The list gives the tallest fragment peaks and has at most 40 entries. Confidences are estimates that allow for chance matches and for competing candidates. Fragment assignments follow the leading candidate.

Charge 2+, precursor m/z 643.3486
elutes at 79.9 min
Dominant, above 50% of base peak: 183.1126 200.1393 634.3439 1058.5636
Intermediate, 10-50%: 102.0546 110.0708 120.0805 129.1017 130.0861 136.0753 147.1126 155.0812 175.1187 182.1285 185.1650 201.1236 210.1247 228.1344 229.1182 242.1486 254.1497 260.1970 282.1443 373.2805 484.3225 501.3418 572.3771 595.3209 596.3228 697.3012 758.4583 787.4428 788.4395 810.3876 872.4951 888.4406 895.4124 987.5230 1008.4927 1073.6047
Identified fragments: y1 +K (147.1126), y2 +L (260.1970), y3 +L (373.2805), y4 +Q (501.3418), y5 +A (572.3771), y6 +W (758.4583), y7 +N (872.4951), y8 +D (987.5230), y9 +A (1058.5636), b2 +QV (228.1344), y1-H2O (129.1017), y1-NH3 (130.0861), b2-H2O (210.1247), b3-NH3 (282.1443), b6-NH3 (697.3012), b8-H2O (895.4124), b9-H2O (1008.4927), a2 (200.1393), precursor-H2O 2+ (634.3439), internal-QL (242.1486)
First choice: QVADNWAQLLK
How sure: 0.99
PTMs: none; Molecular formula: C58H92N16O17; Backbone bonds with an ion: 9 of 10; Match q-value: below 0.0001; Protein match: CDK5 regulatory subunit-associated protein 3 (TGME49_310630, A0A125YLY1); Taxon: Toxoplasma gondii; Observed mass: 1284.683 Da

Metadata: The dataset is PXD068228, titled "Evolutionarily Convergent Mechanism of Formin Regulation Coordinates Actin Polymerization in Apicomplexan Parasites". Organism of origin: Toxoplasma gondii ME49. The study asks how formin 1 (FRM1) in Toxoplasma gondii is positioned at the parasite apex and regulated during the switch from intracellular replication to motility. Proteins bound to beads, likely co-purifying with FRM1, were identified by mass spectrometry; this revealed a complex with a protein methyltransferase. Sample conditions: strain: ME49; extract: in-gel tryptic digest. The digestion used trypsin. The peptides were measured on Orbitrap Eclipse.